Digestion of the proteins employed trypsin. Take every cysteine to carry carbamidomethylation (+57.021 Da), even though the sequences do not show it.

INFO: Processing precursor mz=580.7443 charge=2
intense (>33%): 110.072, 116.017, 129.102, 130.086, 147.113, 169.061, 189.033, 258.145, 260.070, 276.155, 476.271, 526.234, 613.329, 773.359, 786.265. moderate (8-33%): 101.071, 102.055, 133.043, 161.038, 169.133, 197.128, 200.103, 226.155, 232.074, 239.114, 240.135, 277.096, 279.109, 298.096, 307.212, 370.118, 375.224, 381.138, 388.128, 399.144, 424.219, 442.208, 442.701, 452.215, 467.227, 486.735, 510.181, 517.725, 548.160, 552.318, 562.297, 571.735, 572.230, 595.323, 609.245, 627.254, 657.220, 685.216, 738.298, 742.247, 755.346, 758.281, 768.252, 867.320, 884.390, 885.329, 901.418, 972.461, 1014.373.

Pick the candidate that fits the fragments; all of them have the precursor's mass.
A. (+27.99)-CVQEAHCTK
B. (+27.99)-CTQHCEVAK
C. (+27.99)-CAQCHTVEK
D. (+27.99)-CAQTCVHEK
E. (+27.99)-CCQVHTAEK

Choice C, (+27.99)-CAQCHTVEK. A count of matched b and y ions gives 5 for A, 5 for B, 17 for C, 11 for D and 7 for E.

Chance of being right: 0.90
Peak assignments: 101.071 = imm. Q, 102.055 = imm. E, 110.072 = imm. H, 129.102 = y(1)-H2O, 130.086 = y(1)-NH3, 133.043 = imm. C(cam), 147.113 = y(1), 161.038 = a(1), 189.033 = b(1), 200.103 = internal AQ, 232.074 = a(2), 239.114 = internal HT, 258.145 = y(2)-H2O, 260.070 = b(2), 276.155 = y(2), 298.096 = internal CH, 370.118 = b(3)-H2O, 375.224 = y(3), 388.128 = b(3), 399.144 = internal CHT, 442.208 = y(7)-H2O^2+, 442.701 = y(7)-NH3^2+, 467.227 = internal HTVE, 476.271 = y(4), 486.735 = y(8)^2+, 548.160 = b(4), 571.735 = parent-H2O^2+, 572.230 = parent-NH3^2+, 595.323 = y(5)-H2O, 613.329 = y(5), 657.220 = a(5), 685.216 = b(5), 755.346 = y(6)-H2O, 768.252 = b(6)-H2O, 773.359 = y(6), 786.265 = b(6), 867.320 = b(7)-H2O, 884.390 = y(7)-NH3, 885.329 = b(7), 901.418 = y(7), 972.461 = y(8), 1014.373 = b(8)